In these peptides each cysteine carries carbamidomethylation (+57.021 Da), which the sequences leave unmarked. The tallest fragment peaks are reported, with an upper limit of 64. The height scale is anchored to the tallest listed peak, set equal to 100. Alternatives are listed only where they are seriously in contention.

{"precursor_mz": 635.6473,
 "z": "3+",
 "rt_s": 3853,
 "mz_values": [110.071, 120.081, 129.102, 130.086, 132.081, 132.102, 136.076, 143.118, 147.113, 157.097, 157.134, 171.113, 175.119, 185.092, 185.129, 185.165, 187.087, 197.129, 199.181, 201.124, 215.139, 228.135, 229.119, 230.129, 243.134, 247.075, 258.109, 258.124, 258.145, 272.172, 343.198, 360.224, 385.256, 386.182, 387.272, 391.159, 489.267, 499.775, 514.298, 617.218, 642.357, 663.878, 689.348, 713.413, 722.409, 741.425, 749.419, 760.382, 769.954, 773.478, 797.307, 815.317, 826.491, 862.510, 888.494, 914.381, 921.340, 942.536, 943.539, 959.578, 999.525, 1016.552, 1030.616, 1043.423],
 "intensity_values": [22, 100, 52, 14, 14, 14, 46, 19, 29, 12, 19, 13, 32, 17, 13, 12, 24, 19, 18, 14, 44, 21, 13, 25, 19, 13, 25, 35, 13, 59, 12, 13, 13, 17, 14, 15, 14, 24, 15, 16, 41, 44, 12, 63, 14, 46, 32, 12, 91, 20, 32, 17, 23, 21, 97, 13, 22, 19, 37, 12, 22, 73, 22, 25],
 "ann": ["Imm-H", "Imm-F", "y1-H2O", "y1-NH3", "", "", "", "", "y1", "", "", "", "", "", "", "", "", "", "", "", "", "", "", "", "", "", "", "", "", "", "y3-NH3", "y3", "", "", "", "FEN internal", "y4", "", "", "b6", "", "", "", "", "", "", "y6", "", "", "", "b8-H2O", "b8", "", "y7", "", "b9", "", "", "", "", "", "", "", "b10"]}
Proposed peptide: MGM[Oxidation]HGSPTVELIFENVK
Certainty: moderate, 70%
Could also be: M[Oxidation]GMHGSPTVELIFENVK (very low, 25%)
The peaks do not settle the modification site.

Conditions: Protein digestion was performed with trypsin. How were the spectra acquired? On Orbitrap Exploris 480, using HCD.